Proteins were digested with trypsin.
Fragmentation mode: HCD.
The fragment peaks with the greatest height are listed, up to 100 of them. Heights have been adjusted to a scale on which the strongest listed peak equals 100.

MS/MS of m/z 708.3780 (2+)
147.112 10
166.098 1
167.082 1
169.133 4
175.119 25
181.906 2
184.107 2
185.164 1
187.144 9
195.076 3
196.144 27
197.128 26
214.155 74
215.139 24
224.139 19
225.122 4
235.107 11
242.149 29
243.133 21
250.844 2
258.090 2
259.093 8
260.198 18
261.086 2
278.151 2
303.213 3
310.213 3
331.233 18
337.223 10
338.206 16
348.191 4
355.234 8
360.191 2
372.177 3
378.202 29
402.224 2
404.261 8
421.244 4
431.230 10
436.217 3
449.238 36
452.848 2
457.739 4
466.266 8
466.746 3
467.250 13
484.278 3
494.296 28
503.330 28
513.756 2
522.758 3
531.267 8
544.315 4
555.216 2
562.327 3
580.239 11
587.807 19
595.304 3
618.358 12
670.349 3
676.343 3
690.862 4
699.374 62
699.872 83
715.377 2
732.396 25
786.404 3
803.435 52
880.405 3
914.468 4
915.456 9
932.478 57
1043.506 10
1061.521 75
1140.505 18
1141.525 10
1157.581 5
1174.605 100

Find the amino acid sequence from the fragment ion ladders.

Taking the precursor at m/z 708.3780 with its charge of 2+, we get a neutral mass of 1414.741 Da.

The y series goes from the C-terminus, and its starting value is water plus a proton (19.018):
y1 175.119: +156.101 = R
y2 303.213: +128.094 = K
y3 404.261: +101.048 = T
y4 503.330: +99.069 = V
y5 618.358: +115.028 = D
y6 732.396: +114.038 = N
y7 803.435: +71.039 = A
y8 932.478: +129.043 = E
y9 1061.521: +129.043 = E
y10 1174.605: +113.084 = L/I
From the last y ion to the whole peptide (MH+): 241.14 = maybe L/I + Q; order not shown

The b series goes from the N-terminus, and its starting value is a proton (1.007):
b2 242.149: +241.142 = maybe L/I + Q; order not shown
b3 355.234: +113.085 = L/I
b4 484.278: +129.044 = E

Reading, N- to C-terminus: {241.142}LEEANDVTKR (unresolved stretches are given as masses). L is written for L/I.

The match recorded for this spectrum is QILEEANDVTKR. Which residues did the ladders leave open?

QI accounts for the 241.142 gap (calc. 241.143).
Its calculated mass is 1414.742 Da, and the precursor gives 1414.741.

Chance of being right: 99%
Peak labels:
m/z 175.119: y(1)
m/z 303.213: y(2)
m/z 404.261: y(3)
m/z 503.330: y(4)
m/z 618.358: y(5)
m/z 732.396: y(6)
m/z 803.435: y(7)
m/z 402.224: y(7)(2+)
m/z 932.478: y(8)
m/z 466.746: y(8)(2+)
m/z 1061.521: y(9)
m/z 531.267: y(9)(2+)
m/z 1174.605: y(10)
m/z 587.807: y(10)(2+)
m/z 242.149: b(2)
m/z 355.234: b(3)
m/z 484.278: b(4)
m/z 715.377: y(6)-NH3
m/z 786.404: y(7)-NH3
m/z 914.468: y(8)-H2O
m/z 915.456: y(8)-NH3
m/z 457.739: y(8)-H2O(2+)
m/z 1043.506: y(9)-H2O
m/z 1157.581: y(10)-NH3
m/z 224.139: b(2)-H2O
m/z 225.122: b(2)-NH3
m/z 337.223: b(3)-H2O
m/z 338.206: b(3)-NH3
m/z 466.266: b(4)-H2O
m/z 467.250: b(4)-NH3
m/z 595.304: b(5)-H2O
m/z 214.155: a(2)
m/z 699.374: prec-H2O(2+)
m/z 215.139: internal LE-CO
m/z 243.133: internal LE
m/z 259.093: internal EE
m/z 372.177: internal LEE
m/z 699.872: prec-H2O(2+)+i